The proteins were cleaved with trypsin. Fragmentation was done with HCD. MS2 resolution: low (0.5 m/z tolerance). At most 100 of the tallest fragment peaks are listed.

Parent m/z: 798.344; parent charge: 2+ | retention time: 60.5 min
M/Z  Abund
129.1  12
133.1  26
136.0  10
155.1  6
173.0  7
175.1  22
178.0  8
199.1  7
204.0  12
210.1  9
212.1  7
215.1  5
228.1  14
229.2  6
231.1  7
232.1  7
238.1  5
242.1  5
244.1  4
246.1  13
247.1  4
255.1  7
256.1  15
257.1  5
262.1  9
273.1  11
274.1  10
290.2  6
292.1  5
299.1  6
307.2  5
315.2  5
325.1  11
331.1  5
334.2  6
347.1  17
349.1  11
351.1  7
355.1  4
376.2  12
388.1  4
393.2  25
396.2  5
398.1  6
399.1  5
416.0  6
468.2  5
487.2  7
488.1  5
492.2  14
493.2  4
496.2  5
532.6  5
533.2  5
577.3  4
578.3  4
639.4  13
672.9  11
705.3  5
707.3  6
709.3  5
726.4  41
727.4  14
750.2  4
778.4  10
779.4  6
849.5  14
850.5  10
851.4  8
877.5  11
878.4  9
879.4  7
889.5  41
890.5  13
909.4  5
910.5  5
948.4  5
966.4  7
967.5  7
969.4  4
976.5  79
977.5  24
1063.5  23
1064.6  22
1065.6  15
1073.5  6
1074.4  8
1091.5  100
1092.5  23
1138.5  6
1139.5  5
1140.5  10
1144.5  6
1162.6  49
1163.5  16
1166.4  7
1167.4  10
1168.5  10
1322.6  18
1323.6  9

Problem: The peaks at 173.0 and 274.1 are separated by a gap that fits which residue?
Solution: The residue mass of threonine (T) is 101.0, which matches the gap of 101.1.

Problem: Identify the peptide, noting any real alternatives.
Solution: DGTC(cam)ADSYSFVFAR (prob. 0.99)

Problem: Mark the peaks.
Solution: 136.0 immonium Y, 155.1 b2-H2O, 173.0 b2, 175.1 y1, 228.1 y2-H2O, 246.1 y2 or a3, 256.1 b3-H2O, 274.1 b3, 376.2 y3-NH3, 393.2 y3, 416.0 b4-H2O, 487.2 b5-H2O, 492.2 y4, 493.2 y4 M+1, 639.4 y5, 707.3 b7, 709.3 y6-NH3, 726.4 y6, 727.4 y6 M+1, 889.5 y7, 890.5 y7 M+1, 976.5 y8, 977.5 y8 M+1, 1073.5 y9-H2O, 1074.4 y9-NH3, 1091.5 y9, 1092.5 y9 M+1, 1144.5 y10-H2O, 1162.6 y10, 1163.5 y10 M+1, 1322.6 y11, 1323.6 y11 M+1